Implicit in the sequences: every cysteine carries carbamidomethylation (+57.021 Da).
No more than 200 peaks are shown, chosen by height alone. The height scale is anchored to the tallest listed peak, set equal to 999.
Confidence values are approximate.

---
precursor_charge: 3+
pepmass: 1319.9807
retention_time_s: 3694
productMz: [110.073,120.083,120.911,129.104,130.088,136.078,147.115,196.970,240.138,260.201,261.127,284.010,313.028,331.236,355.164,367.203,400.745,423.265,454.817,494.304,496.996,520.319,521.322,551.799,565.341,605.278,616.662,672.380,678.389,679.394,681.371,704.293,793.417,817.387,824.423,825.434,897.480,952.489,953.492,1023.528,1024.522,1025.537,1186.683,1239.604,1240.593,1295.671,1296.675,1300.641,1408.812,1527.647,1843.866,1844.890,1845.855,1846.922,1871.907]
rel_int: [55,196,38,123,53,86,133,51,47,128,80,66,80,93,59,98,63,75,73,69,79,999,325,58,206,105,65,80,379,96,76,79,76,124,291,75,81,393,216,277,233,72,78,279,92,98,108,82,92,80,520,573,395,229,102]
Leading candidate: HGTEEQKATYLPQLTTEKVGSFCLSEAGAGSDSFALK (weak)
Fragment annotation: 147.115 -> y1; 260.201 -> y2; 331.236 -> y3; 565.341 -> y5; 824.423 -> y8; 952.489 -> y10; 1023.528 -> y11; 1239.604 -> y13; 129.104 -> y1-18; 130.088 -> y1-17; 110.073 -> imm. H; 120.083 -> imm. F; 136.078 -> imm. Y; 953.492 -> y10 isotope

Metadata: Sample: Homo sapiens. Peptides were produced with trypsin as the protease. Fragmentation = HCD.